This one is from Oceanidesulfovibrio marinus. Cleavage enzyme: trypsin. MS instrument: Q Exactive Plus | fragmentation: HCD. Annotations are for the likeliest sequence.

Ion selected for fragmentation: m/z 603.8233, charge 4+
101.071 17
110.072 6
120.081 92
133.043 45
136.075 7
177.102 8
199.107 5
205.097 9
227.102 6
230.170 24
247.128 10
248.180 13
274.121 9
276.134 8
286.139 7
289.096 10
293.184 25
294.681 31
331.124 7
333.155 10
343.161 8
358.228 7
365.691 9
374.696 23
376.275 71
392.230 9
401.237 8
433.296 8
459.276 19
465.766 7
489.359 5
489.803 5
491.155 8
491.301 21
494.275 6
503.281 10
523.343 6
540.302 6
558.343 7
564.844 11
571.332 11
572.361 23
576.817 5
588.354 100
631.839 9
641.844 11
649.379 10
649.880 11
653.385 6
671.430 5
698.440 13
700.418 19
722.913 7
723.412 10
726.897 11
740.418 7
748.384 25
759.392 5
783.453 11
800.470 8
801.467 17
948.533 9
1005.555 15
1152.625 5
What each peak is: [(376.275, "y1"), (491.301, "y2"), (588.354, "y3"), (294.681, "y3++"), (748.384, "y4"), (374.696, "y4++"), (358.228, "b1"), (459.276, "b2"), (572.361, "b3"), (700.418, "b4"), (801.467, "b5"), (948.533, "b6"), (1005.555, "b7"), (1152.625, "b8"), (571.332, "y3-NH3"), (365.691, "y4-H2O++"), (783.453, "b5-H2O"), (177.102, "internal FG-CO"), (205.097, "internal FG"), (276.134, "internal FQ"), (286.139, "internal VDA"), (333.155, "internal GFQ"), (343.161, "internal QVD"), (101.071, "Imm-Q"), (120.081, "Imm-F"), (133.043, "Imm-C(cam)"), (230.170, "whole tag")]
Peptide: (+229.16)-QTLQTFGFQVDAVC(+57.02)PDK(+229.16) - almost certain, 99%
Mods: a TMT 6/10/11-plex tag on the N-terminus, carbamidomethylation on C14 and a TMT 6/10/11-plex tag on K17; Mass error: +3.3 ppm; Bond coverage: 12 of 16; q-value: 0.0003; Measured neutral mass: 2411.264 Da